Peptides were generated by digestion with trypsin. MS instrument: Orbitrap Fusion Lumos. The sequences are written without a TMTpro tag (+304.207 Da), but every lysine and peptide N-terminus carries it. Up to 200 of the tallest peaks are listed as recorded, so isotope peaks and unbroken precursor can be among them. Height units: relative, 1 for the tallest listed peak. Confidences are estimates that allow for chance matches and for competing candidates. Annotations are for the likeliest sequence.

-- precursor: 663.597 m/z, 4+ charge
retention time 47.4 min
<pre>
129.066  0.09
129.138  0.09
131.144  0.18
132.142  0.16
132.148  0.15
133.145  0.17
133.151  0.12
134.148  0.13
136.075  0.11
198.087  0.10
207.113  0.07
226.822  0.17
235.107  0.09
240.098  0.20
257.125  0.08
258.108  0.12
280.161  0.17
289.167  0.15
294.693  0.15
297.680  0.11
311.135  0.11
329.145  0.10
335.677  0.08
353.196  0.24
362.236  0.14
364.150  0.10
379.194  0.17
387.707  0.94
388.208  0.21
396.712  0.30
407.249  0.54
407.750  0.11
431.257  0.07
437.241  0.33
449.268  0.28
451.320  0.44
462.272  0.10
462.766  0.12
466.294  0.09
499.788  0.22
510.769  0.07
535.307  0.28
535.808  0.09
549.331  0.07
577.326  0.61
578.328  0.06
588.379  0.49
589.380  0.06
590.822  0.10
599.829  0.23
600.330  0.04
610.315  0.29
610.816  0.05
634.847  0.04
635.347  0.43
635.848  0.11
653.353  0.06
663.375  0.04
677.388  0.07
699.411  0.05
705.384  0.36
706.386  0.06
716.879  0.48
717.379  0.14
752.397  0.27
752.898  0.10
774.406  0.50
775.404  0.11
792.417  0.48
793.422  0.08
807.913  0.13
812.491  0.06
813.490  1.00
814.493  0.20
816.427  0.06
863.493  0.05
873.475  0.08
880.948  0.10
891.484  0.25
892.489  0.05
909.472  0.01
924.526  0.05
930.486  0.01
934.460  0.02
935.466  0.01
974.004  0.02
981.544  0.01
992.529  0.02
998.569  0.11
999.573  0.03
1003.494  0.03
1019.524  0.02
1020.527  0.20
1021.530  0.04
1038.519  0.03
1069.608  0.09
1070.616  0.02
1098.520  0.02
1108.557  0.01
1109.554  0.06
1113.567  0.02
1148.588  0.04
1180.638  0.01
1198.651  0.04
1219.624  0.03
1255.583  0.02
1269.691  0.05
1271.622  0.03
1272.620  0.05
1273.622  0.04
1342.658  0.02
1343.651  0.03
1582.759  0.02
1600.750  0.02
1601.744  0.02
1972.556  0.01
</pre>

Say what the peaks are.
129.07 internal AG, 129.14 reporter, 131.14 reporter, 132.14 reporter, 132.15 reporter, 133.15 reporter, 133.15 reporter, 134.15 reporter, 136.08 imm. Y, 207.11 internal AY-CO, 235.11 internal AY, 240.10 internal EQ-H2O, 257.13 internal QQ, 258.11 internal EQ, 294.69 y2++, 311.14 internal EQA-H2O, 329.15 internal EQA, 362.24 b1+, 364.15 internal YAE, 407.25 y4++, 407.75 y4++ iso1, 431.26 b2-H2O+, 449.27 b2+, 451.32 y1+, 462.77 y5-NH3++, 499.79 y6++, 535.31 y7++, 535.81 y7++ iso1, 549.33 a3+, 577.33 b3+, 578.33 b3+ iso1, 588.38 y2+, 589.38 y2+ iso1, 590.82 y8-H2O++, 599.83 y8++, 600.33 y8++ iso1, 635.35 y9++, 635.85 y9++ iso1, 677.39 a4+, 699.41 y3-NH3+, 705.38 b4+, 706.39 b4+ iso1, 716.88 y10++, 717.38 y10++ iso1, 752.40 y11++, 752.90 y11++ iso1, 774.41 b5-H2O+, 775.40 b5-H2O+ iso1, 792.42 b5+, 793.42 b5+ iso1, 807.91 y12-NH3++, 813.49 y4+, 814.49 y4+ iso1, 816.43 y12++, 863.49 a6+, 873.48 b6-H2O+, 880.95 y13++, 891.48 b6+, 892.49 b6+ iso1, 924.53 y5-NH3+, 930.49 y14++, 974.00 y15++, 981.54 y6-NH3+, 992.53 a7+, 998.57 y6+, 999.57 y6+ iso1, 1003.49 b7-NH3+, 1020.53 b7+, 1021.53 b7+ iso1, 1069.61 y7+, 1070.62 y7+ iso1, 1148.59 b8+, 1180.64 y8-H2O+, 1198.65 y8+, 1219.62 b9+, 1269.69 y9+, 1582.76 b12+

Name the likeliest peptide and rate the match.
GSQQSVEQAYAEAGQPQHK
Confidence: very strong

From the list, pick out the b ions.
b1, b2, b3, b4, b5, b6, b7, b8, b9 and b12.

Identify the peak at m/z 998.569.
mz=998.569; ion=y6+; description=the last 6 residues (GQPQHK), charge 1+

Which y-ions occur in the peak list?
y1, y2, y4, y6, y7, y8, y9, y10, y11, y12, y13, y14 and y15.